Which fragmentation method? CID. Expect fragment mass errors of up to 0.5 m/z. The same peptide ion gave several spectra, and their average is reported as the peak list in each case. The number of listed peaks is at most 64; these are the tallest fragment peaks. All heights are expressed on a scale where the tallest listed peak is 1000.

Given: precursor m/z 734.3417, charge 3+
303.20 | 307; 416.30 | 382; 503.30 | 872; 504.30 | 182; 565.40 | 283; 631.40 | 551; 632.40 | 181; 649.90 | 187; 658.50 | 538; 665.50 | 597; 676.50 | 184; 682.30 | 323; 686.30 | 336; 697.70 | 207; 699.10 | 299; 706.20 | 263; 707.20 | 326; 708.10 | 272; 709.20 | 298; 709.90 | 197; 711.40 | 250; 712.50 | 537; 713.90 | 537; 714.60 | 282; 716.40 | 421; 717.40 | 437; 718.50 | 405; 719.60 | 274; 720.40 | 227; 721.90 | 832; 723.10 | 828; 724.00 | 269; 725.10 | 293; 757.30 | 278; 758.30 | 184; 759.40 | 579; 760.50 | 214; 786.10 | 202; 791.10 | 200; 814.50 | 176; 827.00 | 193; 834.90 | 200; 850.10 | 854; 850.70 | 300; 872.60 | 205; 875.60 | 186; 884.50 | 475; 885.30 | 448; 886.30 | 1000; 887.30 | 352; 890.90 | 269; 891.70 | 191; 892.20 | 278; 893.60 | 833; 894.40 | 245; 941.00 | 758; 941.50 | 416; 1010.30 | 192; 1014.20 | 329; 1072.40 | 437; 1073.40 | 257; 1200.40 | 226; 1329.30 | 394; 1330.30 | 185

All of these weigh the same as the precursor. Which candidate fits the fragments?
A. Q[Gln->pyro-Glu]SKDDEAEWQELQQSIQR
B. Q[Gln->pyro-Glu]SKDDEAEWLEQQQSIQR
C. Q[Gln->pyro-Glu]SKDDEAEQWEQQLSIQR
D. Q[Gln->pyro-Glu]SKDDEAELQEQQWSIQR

Option A. Tally of matched b and y ions: 22 for A, 19 for B, 16 for C and 12 for D.

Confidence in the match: near certain, 99%
Ion assignments: 886.30 = b8, 503.30 = y4, 850.10 = b14(2+), 893.60 = b15(2+), 721.90 = b12(2+), 665.50 = b11(2+), 759.40 = y6, 631.40 = y5, 658.50 = y10(2+), 884.50 = b15-H2O(2+), 1072.40 = b9, 416.30 = y3, 887.30 = b8 iso1, 686.30 = b6, 1014.20 = b17(2+), 303.20 = y2, 565.40 = y9(2+), 757.30 = b7, 1073.40 = b9 iso1, 1200.40 = b10, 760.50 = y6 iso1, 697.70 = y17(3+), 872.60 = y7, 786.10 = b13(2+), 504.30 = y4 iso1, 632.40 = y5 iso1